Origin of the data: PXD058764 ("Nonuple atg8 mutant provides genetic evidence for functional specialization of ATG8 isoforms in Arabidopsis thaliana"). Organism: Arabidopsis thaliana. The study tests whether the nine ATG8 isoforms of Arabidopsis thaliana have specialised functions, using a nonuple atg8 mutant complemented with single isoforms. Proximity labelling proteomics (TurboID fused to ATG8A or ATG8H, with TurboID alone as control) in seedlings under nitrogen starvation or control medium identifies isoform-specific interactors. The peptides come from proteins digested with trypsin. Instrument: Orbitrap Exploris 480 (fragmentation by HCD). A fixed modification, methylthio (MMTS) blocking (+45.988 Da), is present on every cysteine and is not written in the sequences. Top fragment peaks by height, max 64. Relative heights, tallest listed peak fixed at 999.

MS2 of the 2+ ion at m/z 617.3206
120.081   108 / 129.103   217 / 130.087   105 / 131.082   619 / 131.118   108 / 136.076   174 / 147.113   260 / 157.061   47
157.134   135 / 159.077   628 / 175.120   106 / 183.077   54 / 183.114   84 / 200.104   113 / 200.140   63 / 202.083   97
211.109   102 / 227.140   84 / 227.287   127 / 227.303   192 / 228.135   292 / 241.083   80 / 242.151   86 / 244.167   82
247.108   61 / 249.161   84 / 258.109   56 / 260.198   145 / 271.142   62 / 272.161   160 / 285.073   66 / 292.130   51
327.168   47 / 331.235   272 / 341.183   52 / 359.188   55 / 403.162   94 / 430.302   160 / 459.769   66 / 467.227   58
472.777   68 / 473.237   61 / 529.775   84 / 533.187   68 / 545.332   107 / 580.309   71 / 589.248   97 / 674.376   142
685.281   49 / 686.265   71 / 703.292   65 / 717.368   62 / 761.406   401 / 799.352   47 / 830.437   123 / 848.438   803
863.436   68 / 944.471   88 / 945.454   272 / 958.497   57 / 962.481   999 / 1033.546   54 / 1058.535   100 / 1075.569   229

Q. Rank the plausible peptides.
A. SALNSSEDVALK
ID confidence: 0.99

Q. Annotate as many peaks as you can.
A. y1 (147.113), y2 (260.198), y3 (331.235), y4 (430.302), y5 (545.332), y6 (674.376), y7 (761.406), y8 (848.438), y9 (962.481), y10 (1075.569), b2 (159.077), b3 (272.161), b5 (473.237), y1-H2O (129.103), y1-NH3 (130.087), y9-H2O (944.471), y9-NH3 (945.454), y10-NH3 (1058.535), y10-NH3(2+) (529.775), a2 (131.082), a3 (244.167), int(LN-CO) (200.140), int(NS) (202.083), int(LN) (228.135)

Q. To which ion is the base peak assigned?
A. m/z 962.481 is identified as y9, representing the last 9 residues (NSSEDVALK), charge 1+.

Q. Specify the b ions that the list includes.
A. b2, b3 and b5.

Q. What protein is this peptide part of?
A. (thale cress) hypothetical protein (AT9943_LOCUS14067, A0A7G2ESL0), residues 294 to 305 (other genes whose proteins hold it: 5).

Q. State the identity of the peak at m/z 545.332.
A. m/z 545.332 is assigned as y5, that is, the last 5 residues (DVALK), charge 1+.